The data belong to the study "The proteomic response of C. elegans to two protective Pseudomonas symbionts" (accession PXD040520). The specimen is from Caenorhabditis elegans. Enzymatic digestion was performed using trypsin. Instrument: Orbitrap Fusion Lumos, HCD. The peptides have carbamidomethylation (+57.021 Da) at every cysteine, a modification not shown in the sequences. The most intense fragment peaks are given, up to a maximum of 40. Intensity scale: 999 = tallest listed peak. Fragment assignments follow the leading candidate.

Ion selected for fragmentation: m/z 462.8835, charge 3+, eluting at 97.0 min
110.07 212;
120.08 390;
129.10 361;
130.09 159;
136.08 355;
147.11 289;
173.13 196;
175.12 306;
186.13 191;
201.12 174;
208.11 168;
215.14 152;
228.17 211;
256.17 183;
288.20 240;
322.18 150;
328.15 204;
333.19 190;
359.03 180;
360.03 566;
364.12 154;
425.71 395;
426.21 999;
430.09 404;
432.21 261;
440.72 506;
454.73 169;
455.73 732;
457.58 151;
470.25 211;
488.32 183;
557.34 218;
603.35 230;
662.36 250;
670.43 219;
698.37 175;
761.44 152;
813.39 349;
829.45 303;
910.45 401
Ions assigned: [(110.07, "immonium H"), (129.10, "y_1-H2O"), (130.09, "y_1-NH3"), (147.11, "y_1"), (333.19, "y_2"), (364.12, "b_3"), (455.73, "y_7++"), (470.25, "y_3"), (698.37, "y_5"), (813.39, "y_6"), (910.45, "y_7")]
First choice: M(+15.99)SELPDDLHWK
Certainty: 0.99
Modifications: oxidation on M1 | Monoisotopic mass: 1385.6286 Da | Cleavages seen: 7 of 10 | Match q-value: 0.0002 | Protein match: Ectonucleotide pyrophosphatase/phosphodiesterase family member 6 (CELE_T03G6.3, Q22129) | Residues: 321-331 | Species: Caenorhabditis elegans | Stretches of unproven order: M1-E3, D7-L8